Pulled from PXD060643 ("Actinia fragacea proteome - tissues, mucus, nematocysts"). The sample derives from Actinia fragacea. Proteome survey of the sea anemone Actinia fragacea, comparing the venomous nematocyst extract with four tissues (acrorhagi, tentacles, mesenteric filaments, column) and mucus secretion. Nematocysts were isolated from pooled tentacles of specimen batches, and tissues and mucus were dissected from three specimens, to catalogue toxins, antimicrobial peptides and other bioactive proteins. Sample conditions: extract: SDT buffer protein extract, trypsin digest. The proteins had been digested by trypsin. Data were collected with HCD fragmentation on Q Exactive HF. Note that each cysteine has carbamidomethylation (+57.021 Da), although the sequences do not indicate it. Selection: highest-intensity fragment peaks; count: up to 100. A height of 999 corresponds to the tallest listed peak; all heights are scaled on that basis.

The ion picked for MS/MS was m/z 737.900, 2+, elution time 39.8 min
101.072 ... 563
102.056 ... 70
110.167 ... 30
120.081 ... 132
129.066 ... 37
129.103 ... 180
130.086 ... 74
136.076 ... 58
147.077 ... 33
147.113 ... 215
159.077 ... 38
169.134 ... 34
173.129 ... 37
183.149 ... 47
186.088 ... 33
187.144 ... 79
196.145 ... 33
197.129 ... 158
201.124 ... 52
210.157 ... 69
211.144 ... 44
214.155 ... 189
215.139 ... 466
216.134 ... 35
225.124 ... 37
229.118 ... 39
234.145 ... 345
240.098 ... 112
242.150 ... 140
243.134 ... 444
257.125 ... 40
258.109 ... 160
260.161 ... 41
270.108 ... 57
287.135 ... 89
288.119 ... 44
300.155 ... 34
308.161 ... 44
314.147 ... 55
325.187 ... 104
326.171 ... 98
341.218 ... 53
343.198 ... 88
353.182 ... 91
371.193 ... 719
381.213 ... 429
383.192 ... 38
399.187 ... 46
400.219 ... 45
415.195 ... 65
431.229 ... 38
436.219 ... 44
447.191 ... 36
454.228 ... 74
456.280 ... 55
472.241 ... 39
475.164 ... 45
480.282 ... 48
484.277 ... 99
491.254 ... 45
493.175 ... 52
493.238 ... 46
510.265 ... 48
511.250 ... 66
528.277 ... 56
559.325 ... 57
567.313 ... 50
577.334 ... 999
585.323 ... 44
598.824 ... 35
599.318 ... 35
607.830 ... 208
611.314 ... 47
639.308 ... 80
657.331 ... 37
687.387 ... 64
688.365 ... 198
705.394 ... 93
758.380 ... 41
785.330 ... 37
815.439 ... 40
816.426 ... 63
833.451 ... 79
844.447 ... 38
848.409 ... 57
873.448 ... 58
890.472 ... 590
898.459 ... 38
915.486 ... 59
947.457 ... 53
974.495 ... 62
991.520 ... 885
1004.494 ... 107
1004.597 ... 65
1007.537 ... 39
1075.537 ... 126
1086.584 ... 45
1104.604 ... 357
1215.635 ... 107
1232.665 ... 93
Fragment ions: 577.334 [y5], 991.520 [y9], 371.193 [b3], 890.472 [y8], 101.072 [imm(Q)], 215.139 [a2], 243.134 [b2], 381.213 [y3], 1104.604 [y10], 234.145 [y2], 147.113 [y1], 607.830 [y11-H2O^2], 688.365 [y6-NH3], 214.155 [internal-QL-CO], 129.103 [y1-H2O], 258.109 [internal-EQ], 197.129 [internal-PV], 242.150 [internal-QL], 120.081 [imm(F)], 240.098 [internal-EQ-H2O], 1215.635 [y11-NH3], 325.187 [internal-QPV], 484.277 [b4], 705.394 [y6], 1232.665 [y11], 353.182 [b3-H2O], 287.135 [internal-TGQ], 343.198 [a3], 833.451 [y7], 130.086 [y1-NH3], 102.056 [imm(E)], 415.195 [internal-TGQQ], 687.387 [y6-H2O], 816.426 [y7-NH3], 974.495 [y9-NH3], 873.448 [y8-NH3], 559.325 [y5-H2O], 314.147 [internal-GQQ], 456.280 [a4], 567.313 [b5-H2O], 480.282 [y4], 400.219 [internal-QLTG], 585.323 [b5], 257.125 [internal-QQ], 815.439 [y7-H2O], 472.241 [internal-EQLT], 898.459 [b8], 159.077 [internal-TG], 431.229 [internal-PVFS], 225.124 [b2-H2O], 216.134 [y2-H2O], 169.134 [internal-PV-CO], 186.088 [internal-GQ]
Interpretation: LEQLTGQQPVFSK, near certain
PTMs: none; Chemical formula: C66H107N17O21; Bond coverage: 11 of 12; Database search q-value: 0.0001; Source protein: Large ribosomal subunit protein uL5 (LOC116292139, A0A6P8HRE4); Measured neutral mass: 1473.785 Da; Termini: one end was not made by the enzyme; Order taken from the database: L1-E2